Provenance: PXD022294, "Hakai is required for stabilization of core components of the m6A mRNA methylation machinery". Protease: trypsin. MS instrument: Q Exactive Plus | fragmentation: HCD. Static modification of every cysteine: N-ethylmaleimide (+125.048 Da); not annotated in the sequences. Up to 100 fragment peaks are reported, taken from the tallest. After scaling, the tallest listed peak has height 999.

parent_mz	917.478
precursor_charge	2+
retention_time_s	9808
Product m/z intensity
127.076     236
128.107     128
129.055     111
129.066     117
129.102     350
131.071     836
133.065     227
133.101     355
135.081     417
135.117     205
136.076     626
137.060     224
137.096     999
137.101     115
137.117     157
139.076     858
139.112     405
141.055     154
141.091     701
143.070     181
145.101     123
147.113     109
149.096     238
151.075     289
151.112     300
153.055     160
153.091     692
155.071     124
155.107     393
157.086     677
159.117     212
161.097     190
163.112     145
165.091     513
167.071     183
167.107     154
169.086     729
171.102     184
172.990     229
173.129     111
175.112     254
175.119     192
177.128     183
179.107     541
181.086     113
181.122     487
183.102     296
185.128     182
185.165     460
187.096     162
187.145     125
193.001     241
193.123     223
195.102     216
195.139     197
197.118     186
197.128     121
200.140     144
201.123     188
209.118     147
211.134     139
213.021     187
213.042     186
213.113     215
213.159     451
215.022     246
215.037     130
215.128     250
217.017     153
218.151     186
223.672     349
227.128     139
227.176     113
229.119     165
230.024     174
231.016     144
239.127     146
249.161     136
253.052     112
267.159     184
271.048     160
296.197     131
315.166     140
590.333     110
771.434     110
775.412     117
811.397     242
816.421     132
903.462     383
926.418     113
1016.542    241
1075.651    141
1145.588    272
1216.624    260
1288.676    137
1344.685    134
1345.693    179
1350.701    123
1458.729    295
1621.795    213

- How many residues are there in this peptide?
  Residue count: 18.

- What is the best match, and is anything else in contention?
    IVYGGGAAEISCSLAVAK - 99%

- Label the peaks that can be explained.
  147.11 = y_1; 218.15 = y_2; 816.42 = y_7; 903.46 = y_8; 1016.54 = y_9; 1145.59 = y_10; 1216.62 = y_11; 1344.69 = y_13; 1458.73 = y_15; 1621.80 = y_16; 811.40 = y_16^2+; 213.16 = b_2; 129.10 = y_1-H2O; 200.14 = y_2-H2O; 201.12 = y_2-NH3; 185.17 = a_2; 136.08 = imm(Y); 1345.69 = y_13 isotope

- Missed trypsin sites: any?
  None.

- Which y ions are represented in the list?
  y1, y2, y7, y8, y9, y10, y11, y13, y15 and y16.